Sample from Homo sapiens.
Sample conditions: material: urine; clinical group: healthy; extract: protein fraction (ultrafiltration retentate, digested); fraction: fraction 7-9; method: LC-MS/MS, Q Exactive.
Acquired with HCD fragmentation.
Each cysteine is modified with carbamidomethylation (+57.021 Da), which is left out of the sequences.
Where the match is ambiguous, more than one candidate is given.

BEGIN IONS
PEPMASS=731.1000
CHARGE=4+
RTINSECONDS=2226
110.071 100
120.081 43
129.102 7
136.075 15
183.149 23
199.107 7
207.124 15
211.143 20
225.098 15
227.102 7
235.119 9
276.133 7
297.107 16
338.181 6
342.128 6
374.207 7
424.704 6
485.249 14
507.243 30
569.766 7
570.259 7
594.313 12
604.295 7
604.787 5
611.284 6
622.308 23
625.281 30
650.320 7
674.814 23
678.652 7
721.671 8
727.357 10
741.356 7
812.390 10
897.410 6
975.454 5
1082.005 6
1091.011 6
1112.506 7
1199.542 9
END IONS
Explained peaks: 297.107 = y2 | 507.243 = y4 | 741.356 = y6 | 975.454 = y8 | 1112.506 = y9 | 1199.542 = y10 | 225.098 = b2 | 338.181 = b3 | 485.249 = b4 | 622.308 = b5 | 424.704 = b7++ | 625.281 = b11++ | 674.814 = b12++ | 678.652 = b18+++ | 1091.011 = b19++ | 604.295 = b5-H2O | 1082.005 = b19-H2O++ | 594.313 = a5 | 183.149 = int PL-CO | 199.107 = int PE-CO | 207.124 = int HP-CO | 211.143 = int PL | 227.102 = int PE | 235.119 = int HP | 276.133 = int FQ | 342.128 = int PED | 374.207 = int PLY | 110.071 = imm. H | 120.081 = imm. F | 136.075 = imm. Y
Assignment: HSLFHPEDTGQVFQVSHSFPHPLYD
Probability: 99%
Also possible: nothing close
Mods: none
Molecular formula: C135H185N35O39
Calculated mass: 2920.3569 Da
Intensity explained: 87%
Bond coverage: 14 of 24
Protein match: Prostate-specific antigen (KLK3, P07288)